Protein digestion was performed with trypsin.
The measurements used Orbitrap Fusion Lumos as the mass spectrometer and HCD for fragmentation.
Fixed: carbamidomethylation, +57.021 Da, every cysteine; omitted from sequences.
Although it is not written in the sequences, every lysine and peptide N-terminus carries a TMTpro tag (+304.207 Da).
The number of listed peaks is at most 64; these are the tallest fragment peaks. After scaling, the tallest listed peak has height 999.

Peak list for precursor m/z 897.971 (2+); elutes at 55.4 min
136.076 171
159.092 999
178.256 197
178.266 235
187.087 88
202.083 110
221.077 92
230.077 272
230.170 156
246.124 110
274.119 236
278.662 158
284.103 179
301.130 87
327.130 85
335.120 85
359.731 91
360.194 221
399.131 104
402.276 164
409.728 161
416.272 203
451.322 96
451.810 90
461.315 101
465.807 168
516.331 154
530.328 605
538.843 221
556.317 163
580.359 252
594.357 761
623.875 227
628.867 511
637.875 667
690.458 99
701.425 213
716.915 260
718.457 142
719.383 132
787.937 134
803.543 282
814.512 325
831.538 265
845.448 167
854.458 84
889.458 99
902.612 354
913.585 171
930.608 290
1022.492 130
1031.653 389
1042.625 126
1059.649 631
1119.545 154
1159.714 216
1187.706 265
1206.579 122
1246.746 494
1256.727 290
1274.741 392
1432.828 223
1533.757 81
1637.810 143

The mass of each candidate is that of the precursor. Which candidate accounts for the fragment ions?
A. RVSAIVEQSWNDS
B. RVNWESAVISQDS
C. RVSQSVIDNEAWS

Answer: A (RVSAIVEQSWNDS). Compare the matched b and y ions: 15 for A, 4 for B and 2 for C.

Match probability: 0.99
Matched peaks: {"159.092": "imm(W)", "202.083": "internal ND-CO", "221.077": "y2", "230.077": "internal ND", "246.124": "internal SW-CO", "274.119": "internal SW", "301.130": "internal WN", "335.120": "y3", "461.315": "b1", "465.807": "b6++", "530.328": "b7++", "594.357": "b8++", "628.867": "b9-H2O++", "637.875": "b9++", "690.458": "a4", "701.425": "b4-NH3", "718.457": "b4", "787.937": "b11++", "803.543": "a5", "814.512": "b5-NH3", "831.538": "b5", "845.448": "b12++", "889.458": "p-NH3++", "902.612": "a6", "913.585": "b6-NH3", "930.608": "b6", "1031.653": "a7", "1042.625": "b7-NH3", "1059.649": "b7", "1159.714": "a8", "1187.706": "b8", "1246.746": "a9", "1256.727": "b9-H2O", "1274.741": "b9"}